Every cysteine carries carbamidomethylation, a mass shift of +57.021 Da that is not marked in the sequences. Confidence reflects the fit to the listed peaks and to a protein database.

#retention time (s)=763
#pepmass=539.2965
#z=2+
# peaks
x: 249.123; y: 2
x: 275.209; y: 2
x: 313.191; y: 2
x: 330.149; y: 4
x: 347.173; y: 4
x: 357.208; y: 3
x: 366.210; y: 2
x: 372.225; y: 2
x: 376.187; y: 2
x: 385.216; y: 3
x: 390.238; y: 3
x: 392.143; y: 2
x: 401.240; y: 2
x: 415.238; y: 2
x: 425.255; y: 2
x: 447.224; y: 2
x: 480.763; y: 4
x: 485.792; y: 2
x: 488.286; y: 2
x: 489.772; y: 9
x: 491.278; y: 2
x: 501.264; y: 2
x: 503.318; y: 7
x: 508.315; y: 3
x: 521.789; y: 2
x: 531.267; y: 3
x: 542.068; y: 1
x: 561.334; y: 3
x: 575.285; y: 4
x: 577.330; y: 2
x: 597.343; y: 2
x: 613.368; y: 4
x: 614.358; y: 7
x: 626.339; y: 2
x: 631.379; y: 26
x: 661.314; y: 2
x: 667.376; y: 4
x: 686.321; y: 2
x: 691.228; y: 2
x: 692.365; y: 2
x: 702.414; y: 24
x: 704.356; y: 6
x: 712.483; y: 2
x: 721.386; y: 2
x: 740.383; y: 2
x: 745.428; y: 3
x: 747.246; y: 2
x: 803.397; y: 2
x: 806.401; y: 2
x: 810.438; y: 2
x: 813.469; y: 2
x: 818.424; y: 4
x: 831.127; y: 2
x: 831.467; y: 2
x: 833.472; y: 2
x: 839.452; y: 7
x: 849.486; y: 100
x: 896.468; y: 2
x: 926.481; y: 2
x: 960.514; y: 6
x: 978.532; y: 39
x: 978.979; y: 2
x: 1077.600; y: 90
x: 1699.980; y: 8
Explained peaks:
ion	m/z
y(2)	275.21
y(3)	390.24
y(4)	503.32
y(5)	631.38
y(6)	702.41
y(7)	849.49
y(8)	978.53
y(8)(2+)	489.77
b(3)	376.19
b(4)	447.22
b(5)	575.29
b(7)	803.40
y(3)-18	372.23
y(5)-18	613.37
y(5)-17	614.36
y(7)-18	831.47
y(8)-18	960.51
y(8)-18(2+)	480.76
precursor	1077.60
int. AQL	313.19
int. FAQ	347.17
Rank 1: VEFAQLDKK, probability 0.90
PTMs: none
Chemical formula: C49H80N12O15
Calculated mass: 1076.5866 Da
Error: -7.6 ppm
Matched intensity: 76%
Bonds covered: 7 of 8
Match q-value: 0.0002
Order not fixed by the main ion series: none

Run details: This one is from Phytophthora nicotianae. Conditions of this sample: material: zoospore flagella membrane fraction; time: zoospore stage; medium: V8 liquid medium, then 2% water agar for 7 days, zoospores released in water; extract: membrane-enriched (Mem-PER), SDS-PAGE gel band in-gel tryptic digest. Enzyme: trypsin. Data acquired on timsTOF Pro.